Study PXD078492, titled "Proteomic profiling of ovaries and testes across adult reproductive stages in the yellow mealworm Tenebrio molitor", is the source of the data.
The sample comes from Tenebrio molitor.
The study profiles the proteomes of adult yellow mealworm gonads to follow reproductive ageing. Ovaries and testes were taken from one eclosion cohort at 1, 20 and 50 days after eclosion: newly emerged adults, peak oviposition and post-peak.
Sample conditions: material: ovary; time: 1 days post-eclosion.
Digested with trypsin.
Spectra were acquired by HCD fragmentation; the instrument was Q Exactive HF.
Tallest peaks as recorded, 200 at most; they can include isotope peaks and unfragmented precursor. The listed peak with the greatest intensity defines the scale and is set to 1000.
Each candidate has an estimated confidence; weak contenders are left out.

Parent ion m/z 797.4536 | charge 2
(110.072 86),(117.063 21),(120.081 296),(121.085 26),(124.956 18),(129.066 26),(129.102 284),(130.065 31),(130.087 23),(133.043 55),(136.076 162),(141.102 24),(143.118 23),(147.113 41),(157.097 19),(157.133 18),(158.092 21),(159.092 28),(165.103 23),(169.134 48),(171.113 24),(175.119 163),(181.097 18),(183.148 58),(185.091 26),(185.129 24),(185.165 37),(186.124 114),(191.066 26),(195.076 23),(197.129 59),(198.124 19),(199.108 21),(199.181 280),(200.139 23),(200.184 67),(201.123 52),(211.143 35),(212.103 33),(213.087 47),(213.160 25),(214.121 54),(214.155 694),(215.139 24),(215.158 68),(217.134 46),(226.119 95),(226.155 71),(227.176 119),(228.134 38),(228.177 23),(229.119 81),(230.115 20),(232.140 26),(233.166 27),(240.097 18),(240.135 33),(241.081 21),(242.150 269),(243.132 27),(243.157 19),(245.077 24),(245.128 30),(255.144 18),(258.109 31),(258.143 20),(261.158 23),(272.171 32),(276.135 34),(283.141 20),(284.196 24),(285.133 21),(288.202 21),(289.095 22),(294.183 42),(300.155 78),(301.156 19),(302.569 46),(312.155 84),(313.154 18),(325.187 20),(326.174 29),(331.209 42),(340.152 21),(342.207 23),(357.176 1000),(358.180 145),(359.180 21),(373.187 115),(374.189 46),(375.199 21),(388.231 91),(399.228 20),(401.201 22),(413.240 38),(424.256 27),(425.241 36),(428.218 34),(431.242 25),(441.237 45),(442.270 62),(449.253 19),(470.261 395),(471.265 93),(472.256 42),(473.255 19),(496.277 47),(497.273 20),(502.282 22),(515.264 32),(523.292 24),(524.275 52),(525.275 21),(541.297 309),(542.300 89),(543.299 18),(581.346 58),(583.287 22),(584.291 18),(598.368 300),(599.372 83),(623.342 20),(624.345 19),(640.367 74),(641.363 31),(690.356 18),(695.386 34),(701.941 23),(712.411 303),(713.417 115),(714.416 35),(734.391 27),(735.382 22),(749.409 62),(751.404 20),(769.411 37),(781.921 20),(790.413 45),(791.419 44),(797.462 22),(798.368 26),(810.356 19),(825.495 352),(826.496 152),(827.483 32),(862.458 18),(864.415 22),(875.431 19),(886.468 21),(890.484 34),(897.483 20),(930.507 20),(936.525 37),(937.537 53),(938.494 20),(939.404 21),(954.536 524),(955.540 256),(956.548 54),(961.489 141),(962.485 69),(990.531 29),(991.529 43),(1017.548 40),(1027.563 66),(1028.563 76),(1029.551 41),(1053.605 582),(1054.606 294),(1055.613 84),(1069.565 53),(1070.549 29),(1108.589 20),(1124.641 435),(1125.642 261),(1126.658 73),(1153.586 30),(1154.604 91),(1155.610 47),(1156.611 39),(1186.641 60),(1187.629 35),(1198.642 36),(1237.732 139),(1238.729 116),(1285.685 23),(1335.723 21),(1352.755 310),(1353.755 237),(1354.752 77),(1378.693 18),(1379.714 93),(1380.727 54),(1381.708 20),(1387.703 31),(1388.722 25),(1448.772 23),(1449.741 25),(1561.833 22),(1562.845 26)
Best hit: [Carbamidomethyl]-ALDLAVELNPLGGVR
Reliability: very likely
Modifications: carbamidomethylation on the N-terminus; Error: +2.5 ppm; Cleavages seen: 12 of 14; Source protein: Peroxiredoxin-5 (GEV33_002862, A0A8J6HSB9); Residues: 107-121; Taxon: Tenebrio molitor; Precursor neutral mass: 1592.893 Da
Explained peaks:
129.066  b1
129.102  internal-GV-CO
143.118  internal-AV-CO
157.097  internal-GV
157.133  internal-LA-CO
158.092  y1-NH3
171.113  internal-AV
175.119  y1
183.148  internal-PL-CO
185.129  internal-LA
200.139  internal-LN-CO
201.123  internal-LD-CO
211.143  internal-PL
212.103  internal-NP
214.155  a2
215.139  internal-EL-CO
215.158  a2 isotope
228.134  internal-LN
229.119  internal-LD
242.150  b2
243.132  internal-EL
284.196  internal-LAV
300.155  internal-DLA
301.156  internal-DLA isotope
325.187  internal-LNP
331.209  y3
357.176  b3
358.180  b3 isotope
359.180  b3 2nd isotope
388.231  y4
413.240  internal-LDLA
424.256  internal-PLGGV
442.270  a4
470.261  b4
471.265  b4 isotope
523.292  b5-H2O
541.297  b5
542.300  b5 isotope
543.299  b5 2nd isotope
581.346  y6-NH3
598.368  y6
599.372  y6 isotope
640.367  b6
695.386  y7-NH3
712.411  y7
713.417  y7 isotope
714.416  y7 2nd isotope
751.404  b7-H2O
769.411  b7
825.495  y8
826.496  y8 isotope
936.525  y9-H2O
954.536  y9
955.540  y9 isotope
956.548  y9 2nd isotope
1053.605  y10
1054.606  y10 isotope
1055.613  y10 2nd isotope
1124.641  y11
1125.642  y11 isotope
1237.732  y12
1238.729  y12 isotope
1335.723  y13-NH3
1352.755  y13
1353.755  y13 isotope
1354.752  y13 2nd isotope